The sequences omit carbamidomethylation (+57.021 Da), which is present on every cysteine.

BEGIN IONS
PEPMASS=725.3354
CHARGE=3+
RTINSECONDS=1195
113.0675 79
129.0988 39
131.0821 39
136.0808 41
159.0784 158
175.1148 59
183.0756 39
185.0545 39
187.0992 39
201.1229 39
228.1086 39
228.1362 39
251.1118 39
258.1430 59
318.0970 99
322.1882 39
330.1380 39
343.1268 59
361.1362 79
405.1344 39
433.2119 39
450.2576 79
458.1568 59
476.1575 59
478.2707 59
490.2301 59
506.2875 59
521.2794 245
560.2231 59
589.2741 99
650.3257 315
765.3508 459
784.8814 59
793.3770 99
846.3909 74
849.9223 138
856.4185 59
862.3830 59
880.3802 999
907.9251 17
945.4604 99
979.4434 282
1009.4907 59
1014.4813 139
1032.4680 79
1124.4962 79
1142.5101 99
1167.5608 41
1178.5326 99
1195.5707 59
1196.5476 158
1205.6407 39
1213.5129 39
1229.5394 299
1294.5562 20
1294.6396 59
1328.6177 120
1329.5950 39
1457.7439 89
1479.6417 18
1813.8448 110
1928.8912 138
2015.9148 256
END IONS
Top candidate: ASSDDLEKVSYVDDEAQFR (confidence 99%)
Modifications: none; Elemental formula: C92H140N24O37; Calculated mass: 2172.9811 Da; Precursor error: +1.5 ppm; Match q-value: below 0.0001
Peak identities:
880.3802: y7
765.3508: y6
650.3257: y5
1229.5394: y10
979.4434: y8
2015.9148: y17
521.2794: y4
159.0784: b2
1014.4813: b10-18
849.9223: y14(2+)
1928.8912: y16
1328.6177: y11
1813.8448: y15
945.4604: b9
1142.5101: y9
1178.5326: b11-17
589.2741: b11-18(2+)
793.3770: y13(2+)
361.1362: b4
1032.4680: b10
1124.4962: y9-18
846.3909: b8
258.1430: int(EK)
343.1268: b4-18
458.1568: b5-18
476.1575: b5
490.2301: y8(2+)
862.3830: y7-18
1195.5707: b11
1294.6396: b12
1167.5608: a11
131.0821: a2
322.1882: y2
433.2119: y3-17

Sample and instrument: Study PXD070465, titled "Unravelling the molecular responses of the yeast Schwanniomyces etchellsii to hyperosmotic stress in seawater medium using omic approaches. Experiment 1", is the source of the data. Recorded for this sample: organism: Schwanniomyces etchellsii; strain: CECT 11406; material: yeast cells. Digestion of the proteins employed trypsin. Which instrument? TripleTOF 6600+.